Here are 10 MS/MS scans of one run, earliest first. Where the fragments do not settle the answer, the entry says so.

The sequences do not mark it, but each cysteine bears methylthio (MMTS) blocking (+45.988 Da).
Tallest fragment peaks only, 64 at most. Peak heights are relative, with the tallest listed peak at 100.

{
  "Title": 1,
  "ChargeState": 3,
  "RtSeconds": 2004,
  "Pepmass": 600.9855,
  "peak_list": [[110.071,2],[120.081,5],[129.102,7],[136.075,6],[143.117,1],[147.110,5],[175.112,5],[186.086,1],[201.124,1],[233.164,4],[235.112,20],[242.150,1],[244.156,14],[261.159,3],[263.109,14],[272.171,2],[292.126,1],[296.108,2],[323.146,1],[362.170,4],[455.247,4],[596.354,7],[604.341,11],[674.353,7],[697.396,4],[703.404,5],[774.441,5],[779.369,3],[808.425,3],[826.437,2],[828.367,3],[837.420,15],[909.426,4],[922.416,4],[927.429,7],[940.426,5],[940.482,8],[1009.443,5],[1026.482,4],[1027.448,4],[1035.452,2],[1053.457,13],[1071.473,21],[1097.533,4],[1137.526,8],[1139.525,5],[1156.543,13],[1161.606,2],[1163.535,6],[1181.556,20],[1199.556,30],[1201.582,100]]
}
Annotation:
ion	m/z
imm. H	110.071
imm. F	120.081
b8-H2O++	362.170
y6	604.341
y7	703.404
y8	774.441
b9	828.367
b10-H2O	909.426
b10	927.429
b11	1026.482
b12	1097.533
Call: SAGFHPSGSVVAVGTVTAR as its M+1 isotope (0.90)
Matched intensity: 12%; Bond coverage: 5 of 18; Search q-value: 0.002

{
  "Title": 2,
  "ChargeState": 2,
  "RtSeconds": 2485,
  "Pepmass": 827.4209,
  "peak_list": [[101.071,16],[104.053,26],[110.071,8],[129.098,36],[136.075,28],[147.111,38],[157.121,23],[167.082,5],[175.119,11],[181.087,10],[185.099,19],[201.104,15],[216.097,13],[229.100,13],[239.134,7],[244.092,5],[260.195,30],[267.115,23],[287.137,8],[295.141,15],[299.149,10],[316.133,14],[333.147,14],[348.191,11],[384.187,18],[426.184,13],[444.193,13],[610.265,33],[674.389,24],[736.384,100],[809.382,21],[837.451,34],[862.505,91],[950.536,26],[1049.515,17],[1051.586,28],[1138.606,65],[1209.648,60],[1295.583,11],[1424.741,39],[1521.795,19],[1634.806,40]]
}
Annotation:
ion	m/z
imm. Q	101.071
imm. M	104.053
imm. Y	136.075
y1	147.111
a2	201.104
int(SQ)	216.097
b2	229.100
y2	260.195
int(SQA)	287.137
b3	316.133
int(PSQA)	384.187
b4-H2O	426.184
b4	444.193
y6	674.389
y7	837.451
y8	950.536
y9	1051.586
y10	1138.606
y11	1209.648
y13	1424.741
y14	1521.795
Call: MPSQASTLYSNNVLK as its M+1 isotope (0.99)
Matched intensity: 51%; Bond coverage: 11 of 14; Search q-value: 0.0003

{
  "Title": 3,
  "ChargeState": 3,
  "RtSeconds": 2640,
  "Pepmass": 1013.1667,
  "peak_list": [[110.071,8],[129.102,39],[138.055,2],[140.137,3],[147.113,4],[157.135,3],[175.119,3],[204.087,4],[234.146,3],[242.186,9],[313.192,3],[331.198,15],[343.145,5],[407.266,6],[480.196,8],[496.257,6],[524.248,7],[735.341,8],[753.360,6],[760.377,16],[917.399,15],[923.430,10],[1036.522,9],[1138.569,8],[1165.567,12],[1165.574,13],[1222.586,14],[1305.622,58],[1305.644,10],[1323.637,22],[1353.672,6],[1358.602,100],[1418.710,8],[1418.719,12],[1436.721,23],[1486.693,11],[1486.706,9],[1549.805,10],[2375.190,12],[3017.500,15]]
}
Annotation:
ion	m/z
imm. H	110.071
y1-H2O	129.102
y1	147.113
a2	157.135
y2	234.146
int(LK)	242.186
y3	331.198
int(PNM)	343.145
y4	480.196
b5	524.248
y14-NH3++	735.341
b7	760.377
y9	917.399
b9	1036.522
y21++	1138.569
b10	1165.567
b11	1222.586
b12-H2O	1305.622
b12	1323.637
y13	1358.602
b13-H2O	1418.710
b13	1436.721
y14	1486.693
b14	1549.805
y22	2375.190
Call: ALSDHHVYLEGTLLKPNMVTAGHACPSK as its M+2 isotope (0.99)
Matched intensity: 80%; Bond coverage: 15 of 27; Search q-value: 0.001

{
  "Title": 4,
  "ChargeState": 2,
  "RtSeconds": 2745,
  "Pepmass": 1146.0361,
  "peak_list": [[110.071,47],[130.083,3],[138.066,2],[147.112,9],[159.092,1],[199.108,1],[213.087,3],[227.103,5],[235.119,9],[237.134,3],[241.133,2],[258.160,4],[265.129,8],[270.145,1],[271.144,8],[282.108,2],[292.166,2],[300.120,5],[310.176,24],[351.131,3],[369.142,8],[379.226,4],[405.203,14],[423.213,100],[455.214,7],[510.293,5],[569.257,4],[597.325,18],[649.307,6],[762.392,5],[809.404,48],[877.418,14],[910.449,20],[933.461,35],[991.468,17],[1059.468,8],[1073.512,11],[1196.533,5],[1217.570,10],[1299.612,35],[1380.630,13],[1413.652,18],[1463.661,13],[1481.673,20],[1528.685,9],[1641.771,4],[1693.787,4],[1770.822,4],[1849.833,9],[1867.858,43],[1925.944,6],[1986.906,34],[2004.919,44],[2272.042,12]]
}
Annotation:
ion	m/z
imm. H	110.071
y1	147.112
imm. W	159.092
int(TP)	199.108
int(PD)	213.087
int(PE)	227.103
int(HP)	235.119
int(VH)	237.134
a2	258.160
int(PDS-H2O)	282.108
y2-H2O	292.166
int(PDS)	300.120
y2	310.176
b3-H2O	405.203
b3	423.213
int(PEID)	455.214
y4	510.293
int(PEIDN)	569.257
y5	597.325
b5	649.307
b6	762.392
y7	809.404
b7	877.418
y8	910.449
b8	991.468
y9	1073.512
b10	1217.570
y11	1299.612
b11	1380.630
y12	1413.652
b12-H2O	1463.661
b12	1481.673
y13	1528.685
y14	1641.771
y15	1770.822
b16-H2O	1849.833
y16	1867.858
y17-H2O	1986.906
y17	2004.919
Call: WVHPEIDNPEYTPDSSIYK as its M+1 isotope (0.99)
Matched intensity: 86%; Bond coverage: 14 of 18; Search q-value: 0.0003

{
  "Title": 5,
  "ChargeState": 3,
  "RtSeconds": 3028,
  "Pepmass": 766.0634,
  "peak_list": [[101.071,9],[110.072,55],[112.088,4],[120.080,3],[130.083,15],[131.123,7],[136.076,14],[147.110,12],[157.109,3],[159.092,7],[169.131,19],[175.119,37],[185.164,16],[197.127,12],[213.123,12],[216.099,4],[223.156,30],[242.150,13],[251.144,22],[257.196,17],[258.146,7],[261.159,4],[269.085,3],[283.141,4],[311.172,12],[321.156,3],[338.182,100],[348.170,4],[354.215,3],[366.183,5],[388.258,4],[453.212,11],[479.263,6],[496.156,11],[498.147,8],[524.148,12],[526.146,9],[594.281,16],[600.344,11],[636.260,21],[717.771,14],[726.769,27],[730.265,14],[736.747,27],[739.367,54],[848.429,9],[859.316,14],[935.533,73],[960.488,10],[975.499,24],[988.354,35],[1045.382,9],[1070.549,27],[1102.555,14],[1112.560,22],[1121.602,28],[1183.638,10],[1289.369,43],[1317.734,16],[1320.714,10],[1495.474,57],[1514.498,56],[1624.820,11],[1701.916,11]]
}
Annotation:
ion	m/z
imm. Q	101.071
imm. H	110.072
y1	147.110
a2	223.156
y2-NH3	258.146
int(PAN)	283.141
a3	338.182
b3-H2O	348.170
b3	366.183
y3	388.258
b4	479.263
b5	594.281
y5	600.344
b16++	848.429
b9	975.499
y10	1070.549
b10	1112.560
y11	1183.638
y12	1320.714
b15	1624.820
y16	1701.916
Call: HIDIDPANVHILDGNAPDLQK as its M+1 isotope (0.99)
Matched intensity: 33%; Bond coverage: 10 of 20; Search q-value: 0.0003

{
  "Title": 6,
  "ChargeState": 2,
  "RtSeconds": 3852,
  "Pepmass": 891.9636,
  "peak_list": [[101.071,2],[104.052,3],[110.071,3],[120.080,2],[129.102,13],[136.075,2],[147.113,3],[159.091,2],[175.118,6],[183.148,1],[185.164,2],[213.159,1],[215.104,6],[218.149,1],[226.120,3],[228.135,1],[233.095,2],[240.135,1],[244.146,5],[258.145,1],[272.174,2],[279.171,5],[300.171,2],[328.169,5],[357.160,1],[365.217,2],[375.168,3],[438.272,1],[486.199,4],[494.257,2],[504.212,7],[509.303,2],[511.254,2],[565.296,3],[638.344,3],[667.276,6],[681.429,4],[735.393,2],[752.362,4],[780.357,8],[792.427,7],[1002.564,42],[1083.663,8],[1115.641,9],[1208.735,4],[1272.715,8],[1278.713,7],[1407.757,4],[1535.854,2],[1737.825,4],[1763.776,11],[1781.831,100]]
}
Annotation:
ion	m/z
imm. M	104.052
imm. F	120.080
y1-H2O	129.102
imm. Y	136.075
y1	147.113
y2	218.149
int(IGG)	228.135
b3-H2O	357.160
y3	365.217
b3	375.168
int(PIGGL)	438.272
b4-H2O	486.199
y4	494.257
b4	504.212
y5	565.296
b5	667.276
y7	735.393
a6	752.362
b6	780.357
y8	792.427
y10	1002.564
y11	1115.641
y12	1278.713
y13	1407.757
y14	1535.854
Call: MDKEYLPIGGLAEFAK as its M+1 isotope (0.99)
Matched intensity: 41%; Bond coverage: 12 of 15; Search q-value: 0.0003

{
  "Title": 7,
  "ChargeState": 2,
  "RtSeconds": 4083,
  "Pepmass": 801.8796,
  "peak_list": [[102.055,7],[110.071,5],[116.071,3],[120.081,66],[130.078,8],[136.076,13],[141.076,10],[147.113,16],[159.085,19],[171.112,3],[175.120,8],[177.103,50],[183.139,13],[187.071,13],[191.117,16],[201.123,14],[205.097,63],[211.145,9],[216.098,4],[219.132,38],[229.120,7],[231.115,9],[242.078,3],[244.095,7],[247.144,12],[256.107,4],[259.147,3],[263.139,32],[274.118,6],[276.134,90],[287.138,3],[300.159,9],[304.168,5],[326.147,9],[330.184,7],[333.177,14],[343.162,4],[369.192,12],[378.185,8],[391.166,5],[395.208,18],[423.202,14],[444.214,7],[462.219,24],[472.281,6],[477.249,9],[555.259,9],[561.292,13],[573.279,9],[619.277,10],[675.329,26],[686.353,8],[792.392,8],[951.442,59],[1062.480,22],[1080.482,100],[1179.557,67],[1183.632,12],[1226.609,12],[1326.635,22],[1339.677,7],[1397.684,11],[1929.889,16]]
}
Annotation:
ion	m/z
imm. E	102.055
imm. F	120.081
y1	147.113
a2	177.103
int(DA)	187.071
y2-NH3	201.123
b2	205.097
int(EN-CO)	216.098
int(VE)	229.120
int(EN)	244.095
int(FV)	247.144
b3	276.134
y3	333.177
int(ENV)	343.162
a4	395.208
b4	423.202
y4-H2O	444.214
y4	462.219
y5	561.292
y6	675.329
y8	951.442
y9-H2O	1062.480
y9	1080.482
y10	1179.557
y11	1326.635
Call: GFAFVEFENVEDAK as its M+1 isotope (0.99)
Matched intensity: 66%; Bond coverage: 10 of 13; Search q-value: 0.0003

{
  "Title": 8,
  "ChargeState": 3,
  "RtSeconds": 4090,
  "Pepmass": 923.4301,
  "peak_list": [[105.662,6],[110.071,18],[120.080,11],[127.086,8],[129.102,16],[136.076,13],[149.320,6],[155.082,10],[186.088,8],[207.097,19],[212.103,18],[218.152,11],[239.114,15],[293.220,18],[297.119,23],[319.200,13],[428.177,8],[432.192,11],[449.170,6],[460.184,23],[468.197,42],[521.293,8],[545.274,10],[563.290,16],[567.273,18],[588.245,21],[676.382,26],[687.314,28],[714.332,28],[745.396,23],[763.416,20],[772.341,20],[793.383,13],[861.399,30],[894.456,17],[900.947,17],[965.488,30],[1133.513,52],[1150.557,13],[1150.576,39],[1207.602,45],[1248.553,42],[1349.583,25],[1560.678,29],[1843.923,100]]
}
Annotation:
ion	m/z
imm. H	110.071
imm. F	120.080
int(GP-CO)	127.086
y1-H2O	129.102
int(GP)	155.082
int(AN)	186.088
int(PN)	212.103
y2	218.152
b2	239.114
y3	319.200
int(PNTN[+0.9840])	428.177
b5-H2O	432.192
y4	468.197
b6-H2O	545.274
b6	563.290
y5	567.273
b7	676.382
y6	714.332
b8-H2O	745.396
b8	763.416
y14-NH3++	772.341
y7	861.399
b9	894.456
b10	965.488
y10	1133.513
b23++	1150.557
b12	1150.576
b13	1207.602
y11	1248.553
y12	1349.583
y14	1560.678
Call: HTGPGILSMANAGPNTN[+0.9840]GSQFFVCTAK as its M+1 isotope (0.90)
Matched intensity: 69%; Bond coverage: 17 of 26

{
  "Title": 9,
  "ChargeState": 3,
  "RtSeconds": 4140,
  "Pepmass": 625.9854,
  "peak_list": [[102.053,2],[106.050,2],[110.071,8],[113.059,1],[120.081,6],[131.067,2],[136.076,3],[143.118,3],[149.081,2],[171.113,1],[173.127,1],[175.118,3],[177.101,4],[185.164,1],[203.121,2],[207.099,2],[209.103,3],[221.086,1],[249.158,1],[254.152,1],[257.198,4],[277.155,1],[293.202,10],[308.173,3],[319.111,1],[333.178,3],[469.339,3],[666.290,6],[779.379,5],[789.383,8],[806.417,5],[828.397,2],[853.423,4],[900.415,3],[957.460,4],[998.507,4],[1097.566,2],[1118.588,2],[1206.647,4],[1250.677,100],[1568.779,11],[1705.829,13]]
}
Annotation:
ion	m/z
imm. H	110.071
a2	143.118
b2	171.113
b3	308.173
y3	333.178
y6	666.290
y7	779.379
b8	828.397
y16++	853.423
b10	998.507
b11	1097.566
y15	1568.779
y16	1705.829
Call: VAHALQEGLGVIACIGEK plus a sodium ion in place of a proton (+21.982 Da), site not determined (0.40)

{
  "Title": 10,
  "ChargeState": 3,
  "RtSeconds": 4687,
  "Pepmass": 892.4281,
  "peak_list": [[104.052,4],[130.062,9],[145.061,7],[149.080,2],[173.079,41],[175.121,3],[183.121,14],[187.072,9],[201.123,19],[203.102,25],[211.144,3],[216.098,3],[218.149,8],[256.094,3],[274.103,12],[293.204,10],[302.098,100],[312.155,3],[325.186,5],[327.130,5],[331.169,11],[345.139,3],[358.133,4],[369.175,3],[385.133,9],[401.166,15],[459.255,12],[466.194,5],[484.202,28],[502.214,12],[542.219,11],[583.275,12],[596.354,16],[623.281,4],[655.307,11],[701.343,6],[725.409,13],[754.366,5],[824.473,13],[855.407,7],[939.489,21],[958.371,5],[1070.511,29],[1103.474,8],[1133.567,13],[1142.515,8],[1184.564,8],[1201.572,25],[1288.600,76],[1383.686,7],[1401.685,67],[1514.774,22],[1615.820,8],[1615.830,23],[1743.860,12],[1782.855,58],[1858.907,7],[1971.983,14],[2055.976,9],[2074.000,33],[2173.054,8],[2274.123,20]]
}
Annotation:
ion	m/z
imm. M	104.052
a2	145.061
int(GE)	187.072
y2-NH3	201.123
int(TN)	216.098
y2	218.149
a3	274.103
b3	302.098
int(DGAT)	345.139
int(NDGA)	358.133
b4	401.166
b5-H2O	484.202
b5	502.214
b6-H2O	583.275
y5	596.354
y12++	701.343
y7	824.473
y8	939.489
y10	1201.572
y11	1288.600
y12-H2O	1383.686
y12	1401.685
y13	1514.774
y14	1615.820
y16	1743.860
y17	1858.907
y19-H2O	2055.976
y19	2074.000
y20	2173.054
y21	2274.123
Call: DGEVTVTNDGATILSMMDVEHQIAK as its M+1 isotope (0.99)
Matched intensity: 61%; Bond coverage: 15 of 24; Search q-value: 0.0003

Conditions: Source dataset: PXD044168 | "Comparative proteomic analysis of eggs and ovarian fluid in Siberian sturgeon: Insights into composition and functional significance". Sample organism: Acipenser baerii. Enzyme: trypsin. Acquisition instrument: Orbitrap Exploris 480.